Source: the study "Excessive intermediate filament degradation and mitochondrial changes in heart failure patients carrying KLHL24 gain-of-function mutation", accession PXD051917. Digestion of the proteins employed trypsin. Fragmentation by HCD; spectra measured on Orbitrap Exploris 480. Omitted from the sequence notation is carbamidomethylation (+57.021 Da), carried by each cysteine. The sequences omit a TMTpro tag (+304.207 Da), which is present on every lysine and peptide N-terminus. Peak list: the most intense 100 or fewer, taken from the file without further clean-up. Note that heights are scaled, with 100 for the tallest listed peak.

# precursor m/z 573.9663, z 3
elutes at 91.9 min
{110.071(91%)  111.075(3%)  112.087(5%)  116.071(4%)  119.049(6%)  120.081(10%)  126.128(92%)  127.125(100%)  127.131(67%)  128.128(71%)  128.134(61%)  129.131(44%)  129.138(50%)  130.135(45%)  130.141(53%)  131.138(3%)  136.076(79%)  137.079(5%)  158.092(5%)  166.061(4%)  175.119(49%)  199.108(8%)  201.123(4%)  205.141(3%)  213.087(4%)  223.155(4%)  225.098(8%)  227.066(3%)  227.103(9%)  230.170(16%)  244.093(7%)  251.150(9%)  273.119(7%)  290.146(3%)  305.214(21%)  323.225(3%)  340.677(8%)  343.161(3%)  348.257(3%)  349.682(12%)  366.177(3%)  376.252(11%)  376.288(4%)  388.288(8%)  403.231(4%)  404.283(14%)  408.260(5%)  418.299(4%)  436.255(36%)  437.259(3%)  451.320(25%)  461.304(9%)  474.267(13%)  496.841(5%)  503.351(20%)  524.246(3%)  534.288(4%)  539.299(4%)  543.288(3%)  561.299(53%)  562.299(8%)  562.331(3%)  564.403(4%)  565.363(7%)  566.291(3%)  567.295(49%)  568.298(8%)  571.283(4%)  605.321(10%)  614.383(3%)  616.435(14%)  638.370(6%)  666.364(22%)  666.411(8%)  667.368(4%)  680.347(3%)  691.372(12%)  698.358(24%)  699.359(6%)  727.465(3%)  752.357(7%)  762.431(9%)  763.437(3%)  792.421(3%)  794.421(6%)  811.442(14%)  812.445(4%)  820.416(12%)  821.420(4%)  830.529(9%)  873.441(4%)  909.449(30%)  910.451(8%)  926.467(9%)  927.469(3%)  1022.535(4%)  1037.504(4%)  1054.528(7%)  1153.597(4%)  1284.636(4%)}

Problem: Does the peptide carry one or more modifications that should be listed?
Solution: None.

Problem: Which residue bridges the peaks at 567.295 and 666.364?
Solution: Measured gap 99.069 versus residue mass 99.068: a match to valine (V).

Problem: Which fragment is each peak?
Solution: 175.12 y1 +R, 290.15 y2 +D, 403.23 y3 +L, 474.27 y4 +A, 561.30 y5 +S, 698.36 y6 +H, 349.68 y6++, 811.44 y7 +L, 926.47 y8 +D, 1054.53 y9 +Q, 1153.60 y10 +V, 1284.64 y11 +M, 436.26 b1 +M, 567.30 b2 +M, 666.36 b3 +V, 794.42 b4 +Q, 909.45 b5 +D, 1022.54 b6 +L, 158.09 y1-NH3, 273.12 y2-NH3, 543.29 y5-H2O, 680.35 y6-H2O, 340.68 y6-H2O++, 1037.50 y9-NH3, 408.26 a1, 539.30 a2, 638.37 a3, 223.16 internal-LH-CO, 225.10 internal-HS, 244.09 internal-QD, 251.15 internal-LH, 343.16 internal-VQD, 366.18 internal-DLH, 110.07 immonium H, 112.09 immonium R-NH3, 305.21 intact tag, 126.13 tag reporter, 127.13 tag reporter, 127.13 tag reporter, 128.13 tag reporter, 128.13 tag reporter, 129.13 tag reporter, 129.14 tag reporter, 130.14 tag reporter, 130.14 tag reporter, 131.14 tag reporter, 111.08 immonium H isotope, 437.26 b1 isotope, 562.30 y5 isotope, 568.30 b2 isotope, 667.37 b3 isotope, 699.36 y6 isotope, 812.45 y7 isotope, 910.45 b5 isotope, 927.47 y8 isotope

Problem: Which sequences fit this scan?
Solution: MMVQDLHSALDR (prob. 0.99)

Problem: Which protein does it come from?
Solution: Phosphatidylinositol 4-kinase alpha (PI4KA, P42356), residues 1172 to 1183.

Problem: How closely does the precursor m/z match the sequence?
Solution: Against the calculated m/z of 573.9662, the error is +0.1 ppm.

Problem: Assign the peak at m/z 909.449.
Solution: The ion at m/z 909.449 is b5, corresponding to the first 5 residues (MMVQD), charge 1+.

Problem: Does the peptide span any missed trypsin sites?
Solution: The peptide contains none.